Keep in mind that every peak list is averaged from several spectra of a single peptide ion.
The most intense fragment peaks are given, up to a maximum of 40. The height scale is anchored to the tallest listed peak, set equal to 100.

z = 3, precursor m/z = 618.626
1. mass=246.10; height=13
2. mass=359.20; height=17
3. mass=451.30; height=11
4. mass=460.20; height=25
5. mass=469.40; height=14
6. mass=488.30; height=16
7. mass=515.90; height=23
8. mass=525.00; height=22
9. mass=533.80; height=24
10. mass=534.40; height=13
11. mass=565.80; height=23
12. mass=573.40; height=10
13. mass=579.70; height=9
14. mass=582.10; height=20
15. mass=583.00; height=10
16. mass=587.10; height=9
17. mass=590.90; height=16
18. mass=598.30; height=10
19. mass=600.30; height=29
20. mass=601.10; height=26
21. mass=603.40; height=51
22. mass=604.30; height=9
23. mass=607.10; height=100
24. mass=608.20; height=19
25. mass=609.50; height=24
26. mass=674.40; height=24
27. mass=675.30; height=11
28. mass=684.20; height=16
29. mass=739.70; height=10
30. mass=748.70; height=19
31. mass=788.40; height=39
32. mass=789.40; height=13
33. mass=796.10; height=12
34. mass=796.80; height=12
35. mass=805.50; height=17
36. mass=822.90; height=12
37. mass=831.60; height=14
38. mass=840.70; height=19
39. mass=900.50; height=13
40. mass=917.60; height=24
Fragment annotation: 246.10 (y2+); 359.20 (y3+); 488.30 (y4+); 603.40 (y5+); 674.40 (y6+); 788.40 (y7+); 917.60 (y8+); 515.90 (y9++); 451.30 (b4+); 469.40 (b9++); 533.80 (b10++); 590.90 (b11++); 840.70 (b16++); 460.20 (b9-H2O++); 831.60 (b16-H2O++); 604.30 (y5+ iso1); 675.30 (y6+ iso1); 789.40 (y7+ iso1)
Best match: EHSPTQGSLENADEIAR
Match confidence: confident, 99%
Other contenders: nothing close
Modifications: none
Elemental formula: C75H120N24O31
Theoretical neutral mass: 1852.8551 Da
Share of listed intensity explained: 46%
Cleavages seen: 10 of 16
Protein match: Nucleoporin nup211 (nup211, O74424)
Position in protein: 1556-1572

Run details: Species sampled: Schizosaccharomyces pombe. The peptide ions were fragmented by CID. Expect fragment mass errors of up to 0.5 m/z.